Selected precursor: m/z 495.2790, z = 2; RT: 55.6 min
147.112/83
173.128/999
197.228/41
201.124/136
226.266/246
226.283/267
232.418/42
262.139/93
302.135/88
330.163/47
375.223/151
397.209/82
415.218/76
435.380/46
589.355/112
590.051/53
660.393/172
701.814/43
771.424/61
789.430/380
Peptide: SIEATIIDK, probability 0.99
PTMs: none | Calculated monoisotopic mass: 988.5441 Da | Error: -0.6 ppm | Bonds covered: 6 of 8 | Protein: glutamate synthase (NADH) (CHLRE_13g592200v5, A0A2K3D151) | Residues: 1842-1850 | Order taken from the database: S1-I2, T5-I6
Assigned peaks: y1 at 147.112; a2 at 173.128; b2 at 201.124; y2 at 262.139; int(EAT) at 302.135; b3 at 330.163; y3 at 375.223; int(IEAT) at 415.218; y5 at 589.355; y6 at 660.393; y7-H2O at 771.424; y7 at 789.430

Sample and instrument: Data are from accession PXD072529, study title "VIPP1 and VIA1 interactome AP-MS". Species in the dataset: Synechocystis sp. PCC 6803 and Chlamydomonas reinhardtii. Recorded for this sample: extract: co-immunoprecipitation eluate, in-gel trypsin digest. The digest was prepared with trypsin. Fragment ions were generated by HCD.